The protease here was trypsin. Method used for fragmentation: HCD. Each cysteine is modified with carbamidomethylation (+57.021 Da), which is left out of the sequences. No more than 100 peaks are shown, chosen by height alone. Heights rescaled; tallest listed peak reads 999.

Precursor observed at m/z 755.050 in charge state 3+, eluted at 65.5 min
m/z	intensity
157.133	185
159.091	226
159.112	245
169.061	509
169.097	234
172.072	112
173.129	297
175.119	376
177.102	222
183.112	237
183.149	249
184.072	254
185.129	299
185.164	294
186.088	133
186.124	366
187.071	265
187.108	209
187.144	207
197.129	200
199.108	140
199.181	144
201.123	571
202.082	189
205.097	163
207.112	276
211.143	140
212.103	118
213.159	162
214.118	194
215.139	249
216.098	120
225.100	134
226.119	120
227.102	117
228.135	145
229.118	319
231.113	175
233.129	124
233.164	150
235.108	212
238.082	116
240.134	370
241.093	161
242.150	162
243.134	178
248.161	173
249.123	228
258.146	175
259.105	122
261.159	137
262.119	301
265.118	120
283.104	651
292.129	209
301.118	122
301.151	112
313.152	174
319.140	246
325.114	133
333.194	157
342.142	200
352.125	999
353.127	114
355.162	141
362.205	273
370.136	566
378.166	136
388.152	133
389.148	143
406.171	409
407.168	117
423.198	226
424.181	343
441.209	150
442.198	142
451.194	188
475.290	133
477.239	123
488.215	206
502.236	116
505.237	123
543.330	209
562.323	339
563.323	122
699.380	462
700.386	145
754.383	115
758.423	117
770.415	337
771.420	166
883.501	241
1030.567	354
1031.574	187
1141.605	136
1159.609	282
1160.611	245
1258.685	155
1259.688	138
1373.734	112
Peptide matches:
1) EGNSVLSGFNVEFLAHSLNTK, high
Modified residues: none
Share of listed intensity explained: 36%
Bond coverage: 13 of 20
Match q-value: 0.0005
Observed mass: 2262.128 Da
Order not fixed by the main ion series: E1-G2, V5-N10, T20-K21
Labelled peaks: y2 248.16, y3 362.21, y4 475.29, y5 562.32, y6 699.38, y7 770.42, y8 883.50, y9 1030.57, y10 1159.61, y11 1258.69, b2 187.07, b3 301.12, b4 388.15, y10-H2O 1141.61, b2-H2O 169.06, b3-H2O 283.10, b4-H2O 370.14, internal LSG-H2O 240.13, internal GNS-H2O 241.09, internal LSG 258.15, internal GNS 259.11, internal SGF 292.13, internal NSV 301.15, internal GFN 319.14, internal SGFN 406.17, y5 isotope 563.32, y6 isotope 700.39, y7 isotope 771.42, y9 isotope 1031.57, y10 isotope 1160.61, y11 isotope 1259.69